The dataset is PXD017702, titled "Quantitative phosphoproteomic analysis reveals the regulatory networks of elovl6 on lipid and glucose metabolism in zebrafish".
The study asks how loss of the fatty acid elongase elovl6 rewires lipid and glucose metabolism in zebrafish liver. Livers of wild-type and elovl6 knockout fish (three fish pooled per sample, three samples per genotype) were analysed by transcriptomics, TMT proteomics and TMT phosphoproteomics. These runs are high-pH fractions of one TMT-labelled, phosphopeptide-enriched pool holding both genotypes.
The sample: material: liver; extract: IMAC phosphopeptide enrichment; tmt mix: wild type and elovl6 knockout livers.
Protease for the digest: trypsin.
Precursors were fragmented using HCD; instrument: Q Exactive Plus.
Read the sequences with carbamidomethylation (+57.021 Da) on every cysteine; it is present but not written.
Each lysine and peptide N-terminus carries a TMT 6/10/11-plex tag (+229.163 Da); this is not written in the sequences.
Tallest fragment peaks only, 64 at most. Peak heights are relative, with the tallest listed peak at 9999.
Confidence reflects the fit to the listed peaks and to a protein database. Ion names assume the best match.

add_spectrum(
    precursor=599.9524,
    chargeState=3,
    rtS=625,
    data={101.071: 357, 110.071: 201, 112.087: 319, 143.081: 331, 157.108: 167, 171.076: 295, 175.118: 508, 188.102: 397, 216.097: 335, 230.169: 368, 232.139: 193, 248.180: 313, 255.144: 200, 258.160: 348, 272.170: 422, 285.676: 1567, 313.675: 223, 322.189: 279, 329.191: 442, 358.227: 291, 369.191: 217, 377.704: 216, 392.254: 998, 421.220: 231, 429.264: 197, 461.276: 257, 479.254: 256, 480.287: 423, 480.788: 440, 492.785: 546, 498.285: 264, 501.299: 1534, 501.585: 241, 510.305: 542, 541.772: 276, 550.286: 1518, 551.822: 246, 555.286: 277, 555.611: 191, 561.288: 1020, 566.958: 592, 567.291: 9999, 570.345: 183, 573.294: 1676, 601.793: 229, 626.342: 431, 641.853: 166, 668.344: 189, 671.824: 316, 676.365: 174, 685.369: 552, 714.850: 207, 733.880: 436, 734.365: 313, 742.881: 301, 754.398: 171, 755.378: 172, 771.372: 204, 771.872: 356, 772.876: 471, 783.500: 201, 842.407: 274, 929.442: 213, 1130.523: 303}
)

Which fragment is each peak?
175.118 -> y1 +R, 272.170 -> y2 +P, 570.345 -> y5 +AAR, 285.676 -> y5 2+, 685.369 -> y6 +D, 601.793 -> y11 2+, 358.227 -> b1 +Q, 429.264 -> b2 +A, 157.108 -> y1-H2O, 255.144 -> y2-NH3, 668.344 -> y6-NH3, 755.378 -> y7-NH3, 377.704 -> y7-H2O 2+, 842.407 -> y8-NH3, 421.220 -> y8-H2O 2+, 929.442 -> y9-NH3, 671.824 -> y13-H3PO4 2+, 498.285 -> b3-H3PO4, 626.342 -> b4-H3PO4, 754.398 -> b5-H3PO4, 1130.523 -> b9-H3PO4, 714.850 -> b12-H3PO4 2+, 567.291 -> prec-H3PO4 3+, 143.081 -> internal AA, 188.102 -> internal QS-CO, 216.097 -> internal QS, 101.071 -> immonium Q, 112.087 -> immonium R-NH3, 230.169 -> tag ion

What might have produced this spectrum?
1) QAS[+79.9663]QQSSSDAARPR: very high, 99%

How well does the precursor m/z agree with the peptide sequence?
Calculated m/z 599.9529 implies an error of -0.9 ppm.

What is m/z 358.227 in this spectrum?
The peak at m/z 358.227 comes from b1, that is, the first residue (Q), charge 1+.